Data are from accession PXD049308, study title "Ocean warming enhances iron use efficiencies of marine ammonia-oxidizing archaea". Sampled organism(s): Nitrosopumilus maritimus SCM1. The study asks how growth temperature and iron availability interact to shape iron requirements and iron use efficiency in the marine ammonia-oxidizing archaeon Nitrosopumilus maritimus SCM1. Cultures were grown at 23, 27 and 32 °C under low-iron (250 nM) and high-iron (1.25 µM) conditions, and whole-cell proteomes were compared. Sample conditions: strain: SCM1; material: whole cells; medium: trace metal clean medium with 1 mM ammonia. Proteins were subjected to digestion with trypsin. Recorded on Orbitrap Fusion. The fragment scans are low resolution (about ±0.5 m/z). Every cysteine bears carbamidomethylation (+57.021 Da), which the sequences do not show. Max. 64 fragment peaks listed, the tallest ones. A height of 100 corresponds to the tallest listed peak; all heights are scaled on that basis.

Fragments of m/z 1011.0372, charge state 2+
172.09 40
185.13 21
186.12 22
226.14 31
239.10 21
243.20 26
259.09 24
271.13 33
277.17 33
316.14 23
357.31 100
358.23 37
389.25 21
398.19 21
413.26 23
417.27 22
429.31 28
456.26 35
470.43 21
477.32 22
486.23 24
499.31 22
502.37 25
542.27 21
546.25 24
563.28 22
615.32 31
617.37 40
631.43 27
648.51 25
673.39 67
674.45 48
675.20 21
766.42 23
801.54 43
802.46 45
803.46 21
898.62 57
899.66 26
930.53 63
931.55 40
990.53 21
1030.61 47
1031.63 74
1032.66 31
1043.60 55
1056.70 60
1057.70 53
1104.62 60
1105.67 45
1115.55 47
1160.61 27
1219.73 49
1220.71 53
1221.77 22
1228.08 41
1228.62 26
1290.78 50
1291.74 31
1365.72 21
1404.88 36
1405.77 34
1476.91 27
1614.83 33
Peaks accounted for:
- 243.20: y(2)-NH3
- 357.31: y(3)
- 389.25: a(4)
- 417.27: b(4)
- 470.43: y(4)
- 546.25: b(5)
- 617.37: b(6) or y(5)
- 801.54: y(7)
- 802.46: b(8)
- 803.46: b(8) M+1
- 898.62: y(8)
- 899.66: y(8) M+1
- 1056.70: y(10)
- 1219.73: y(11)
- 1220.71: b(12)
- 1221.77: b(12) M+1
- 1290.78: y(12)
- 1291.74: y(12) M+1
- 1404.88: y(13)
- 1405.77: y(13) M+1
Best hit: STIDEANAYGTPAIFIPIK
How sure: secure
Mods: none | Formula: C93H145N21O29 | Monoisotopic mass: 2020.0517 Da | Precursor error: +4.0 ppm | Explained intensity: 34% | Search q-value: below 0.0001 | Protein match: Glycosyltransferase 28 domain (Nmar_0194, A9A1W9) | Protein's organism: Nitrosopumilus maritimus